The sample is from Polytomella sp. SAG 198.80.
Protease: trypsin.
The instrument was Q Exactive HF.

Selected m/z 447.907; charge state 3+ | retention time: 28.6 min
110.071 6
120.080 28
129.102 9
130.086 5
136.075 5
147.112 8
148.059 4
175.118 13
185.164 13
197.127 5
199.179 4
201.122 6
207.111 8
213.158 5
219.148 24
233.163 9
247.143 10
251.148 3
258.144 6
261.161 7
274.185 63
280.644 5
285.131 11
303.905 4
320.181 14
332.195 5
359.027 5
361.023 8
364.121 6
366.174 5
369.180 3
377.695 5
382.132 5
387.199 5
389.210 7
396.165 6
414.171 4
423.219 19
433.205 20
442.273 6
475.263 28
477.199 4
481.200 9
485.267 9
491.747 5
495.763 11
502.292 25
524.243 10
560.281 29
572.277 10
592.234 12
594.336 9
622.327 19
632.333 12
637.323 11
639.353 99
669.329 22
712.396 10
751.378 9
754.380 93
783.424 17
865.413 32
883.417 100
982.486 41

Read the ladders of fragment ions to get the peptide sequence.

Precursor (3+) at m/z 447.907: neutral mass 1340.699 Da.

From a start of water plus a proton (19.018), the y ions read from the C-terminal end:
y1 175.118: +156.100 = R
y2 274.185: +99.067 = V
y3 389.210: +115.025 = D
y4 502.292: +113.082 = L/I
y5 639.353: +137.061 = H
y6 754.380: +115.027 = a gap consistent with D
y7 883.417: +129.037 = E
y8 982.486: +99.069 = V
Remainder from the last y ion to MH+: 359.22 = an open gap

Together the steps give (359.22 Da)VE(115.027 Da)HLDVR, with each open stretch written as its mass. Read L as L or I.

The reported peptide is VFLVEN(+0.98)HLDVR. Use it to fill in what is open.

VFL accounts for the 359.22 gap (calc. 359.221).
N(+0.98) accounts for the 115.027 gap (calc. 115.027).
The peptide's calculated mass is 1340.709 Da.

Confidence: 0.99
Ion assignments:
* 110.071 = Imm-H
* 120.080 = Imm-F
* 175.118 = y1+
* 185.164 = LV-CO internal
* 213.158 = LV internal
* 219.148 = a2+
* 247.143 = b2+
* 251.148 = HL internal
* 274.185 = y2+
* 320.181 = y5++
* 364.121 = EN(+0.98)H-H2O internal
* 366.174 = N(+0.98)HL internal
* 369.180 = y6-NH3++
* 377.695 = y6++
* 382.132 = EN(+0.98)H internal
* 389.210 = y3+
* 433.205 = y7-H2O++
* 481.200 = VEN(+0.98)H internal
* 485.267 = y4-NH3+
* 491.747 = y8++
* 502.292 = y4+
* 622.327 = y5-NH3+
* 639.353 = y5+
* 754.380 = y6+
* 865.413 = y7-H2O+
* 883.417 = y7+
* 982.486 = y8+